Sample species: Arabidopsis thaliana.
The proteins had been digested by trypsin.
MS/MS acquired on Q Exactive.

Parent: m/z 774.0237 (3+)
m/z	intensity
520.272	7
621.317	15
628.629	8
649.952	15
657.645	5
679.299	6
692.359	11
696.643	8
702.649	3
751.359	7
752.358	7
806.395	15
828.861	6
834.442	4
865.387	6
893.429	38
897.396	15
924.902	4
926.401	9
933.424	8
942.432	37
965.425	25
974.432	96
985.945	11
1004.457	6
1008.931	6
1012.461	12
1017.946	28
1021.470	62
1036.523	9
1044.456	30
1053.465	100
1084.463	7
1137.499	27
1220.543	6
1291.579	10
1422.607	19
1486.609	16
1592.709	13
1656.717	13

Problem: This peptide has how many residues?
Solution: Residue count: 22.

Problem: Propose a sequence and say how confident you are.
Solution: TIASPGHGIMAM(+15.99)DESNATC(+57.02)GKR
Confidence: 90%
Next best: TIASPGHGIM(+15.99)AMDESNATC(+57.02)GKR (10%)

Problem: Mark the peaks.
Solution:
* 1053.465 = y20^2
* 974.432 = y18^2
* 1021.470 = y20-64^2
* 893.429 = y8
* 942.432 = y18-64^2
* 1044.456 = y20-18^2
* 1017.946 = y19^2
* 1137.499 = y10
* 965.425 = y18-18^2
* 1422.607 = y13-64
* 1486.609 = y13
* 897.396 = y16^2
* 806.395 = y7
* 621.317 = y5
* 1656.717 = y15
* 692.359 = y6
* 985.945 = y19-64^2
* 1291.579 = y12-64
* 1036.523 = b11
* 520.272 = y4
* 828.861 = y15^2
* 1004.457 = y9-18
* 1008.931 = y19-18^2
* 1220.543 = y11-64
* 834.442 = b9
* 702.649 = y20^3